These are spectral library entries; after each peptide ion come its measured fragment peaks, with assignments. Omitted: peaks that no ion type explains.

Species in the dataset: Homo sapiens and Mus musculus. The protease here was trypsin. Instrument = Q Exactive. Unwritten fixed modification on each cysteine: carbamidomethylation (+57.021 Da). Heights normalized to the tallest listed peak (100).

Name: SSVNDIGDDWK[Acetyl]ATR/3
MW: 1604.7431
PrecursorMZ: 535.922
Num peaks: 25
126.092 22 Imm-K(ac)-NH3
143.118 4 Imm-K(ac)
147.076 4 a2
159.092 42 Imm-W
175.072 3 b2
175.119 23 y1
186.124 2 internal-VN-CO
187.107 3 internal-SV
214.118 3 internal-VN
230.078 8 internal-ND
256.130 13 b3-H2O
259.160 7 y4^2
276.167 27 y2
286.140 5 internal-DIG
288.083 5 internal-GDD
329.145 4 internal-VND
343.162 5 internal-NDI
343.685 5 y5-NH3^2
347.204 100 y3
352.199 7 y5^2
503.207 9 b5
517.309 82 y4
703.386 24 y5
818.413 17 y6
990.465 34 y8
Certainty: fairly high, 90%

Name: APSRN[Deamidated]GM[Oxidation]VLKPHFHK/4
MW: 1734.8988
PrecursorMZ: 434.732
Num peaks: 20
129.102 100 y1-H2O
130.086 11 y1-NH3
141.102 17 a2
147.113 23 y1
266.161 8 y2-H2O
284.172 10 y2
333.179 20 y5^2
359.167 10 internal-SRN[Deamidated]
390.212 8 b11^3
456.224 78 internal-PSRN[Deamidated]
555.631 10 y14^3
568.307 8 y4
605.331 9 y10^2
665.352 48 y5
793.443 11 y6
1549.816 33 y13-H2O
1567.824 67 y13
1600.867 30 y14-CH4SO
1646.864 94 y14-H2O
1664.870 98 y14
Certainty: fairly high, 95%

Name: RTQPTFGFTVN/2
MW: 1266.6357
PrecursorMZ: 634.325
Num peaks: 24
120.079 39 Imm-F
133.061 46 y1
173.128 20 internal-TV-CO
201.123 16 internal-TV
205.098 3 internal-FG
215.103 5 y2-NH3
231.113 13 internal-TF-H2O
232.130 20 y2
249.125 4 internal-TF
358.217 3 a3
386.214 48 b3
394.706 5 b7^2
509.758 4 b9-H2O^2
518.762 11 b9^2
584.315 18 b5
731.382 59 b6
788.404 70 b7
907.473 24 a8
935.469 42 b8
1008.527 26 a9
1018.511 100 b9-H2O
1036.523 69 b9
1107.589 33 a10
1135.586 19 b10
Certainty: high, 99%

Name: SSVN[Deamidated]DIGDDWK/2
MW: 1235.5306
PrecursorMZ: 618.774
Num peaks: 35
129.102 3 y1-H2O
130.086 3 y1-NH3
147.076 15 a2
147.112 4 y1
157.061 6 b2-H2O
159.092 8 Imm-W
159.113 8 internal-SV-CO
169.097 3 internal-SV-H2O
175.071 18 b2
187.108 4 internal-SV
201.123 3 internal-DI-CO
215.103 1 internal-VN[Deamidated]
229.117 2 internal-DI
231.061 2 internal-N[Deamidated]D
256.129 30 b3-H2O
274.141 1 b3
315.181 1 y2-H2O
316.165 3 y2-NH3
330.128 8 internal-VN[Deamidated]D
333.192 54 y2
344.143 1 internal-N[Deamidated]DI
401.166 6 internal-N[Deamidated]DIG
448.219 13 y3
486.186 3 b5-H2O
504.194 1 b5
563.246 7 y4
602.260 1 y5-H2O
715.345 1 y6-H2O
733.350 52 y6
848.380 29 y7
945.396 7 y8-H2O
946.384 6 y8-NH3
963.407 100 y8
1044.464 2 y9-H2O
1062.482 12 y9
Certainty: high, 99%